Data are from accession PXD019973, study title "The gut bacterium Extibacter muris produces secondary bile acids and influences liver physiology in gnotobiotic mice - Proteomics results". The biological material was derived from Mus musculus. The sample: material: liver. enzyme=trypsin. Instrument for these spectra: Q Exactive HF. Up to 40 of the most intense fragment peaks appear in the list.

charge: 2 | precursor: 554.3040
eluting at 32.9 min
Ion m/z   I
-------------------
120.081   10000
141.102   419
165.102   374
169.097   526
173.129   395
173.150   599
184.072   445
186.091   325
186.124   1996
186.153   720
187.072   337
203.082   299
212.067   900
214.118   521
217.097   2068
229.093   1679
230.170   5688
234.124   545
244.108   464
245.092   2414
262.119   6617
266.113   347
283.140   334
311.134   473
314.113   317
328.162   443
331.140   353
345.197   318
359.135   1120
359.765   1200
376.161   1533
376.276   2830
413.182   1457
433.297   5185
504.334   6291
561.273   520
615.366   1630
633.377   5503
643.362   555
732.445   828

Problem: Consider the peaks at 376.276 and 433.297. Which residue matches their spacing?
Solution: They sit 57.021 apart, and that matches glycine (G) (residue mass 57.021).

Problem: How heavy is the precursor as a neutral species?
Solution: 1106.593 Da, where the mass equals 2 times (m/z − 1.00728).

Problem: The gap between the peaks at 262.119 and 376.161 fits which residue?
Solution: Delta = 114.042; match: asparagine (N) (residue mass 114.043).

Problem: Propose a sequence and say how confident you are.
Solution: FNNVEAGK[+229.1629] (confidence 0.99)

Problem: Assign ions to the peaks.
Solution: 376.276 is y1 | 433.297 is y2 | 504.334 is y3 | 633.377 is y4 | 732.445 is y5 | 262.119 is b2 | 376.161 is b3 | 615.366 is y4-H2O | 244.108 is b2-H2O | 245.092 is b2-NH3 | 359.135 is b3-NH3 | 234.124 is a2 | 186.124 is int NV-CO | 214.118 is int NV | 229.093 is int NN | 328.162 is int NNV | 120.081 is F immonium | 230.170 is intact tag

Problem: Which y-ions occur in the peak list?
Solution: y1, y2, y3, y4 and y5.

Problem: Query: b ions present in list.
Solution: b2 and b3.

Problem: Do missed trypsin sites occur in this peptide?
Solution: None were missed.

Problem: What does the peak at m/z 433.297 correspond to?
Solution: m/z 433.297 = y2; the last 2 residues (GK), charge 1+.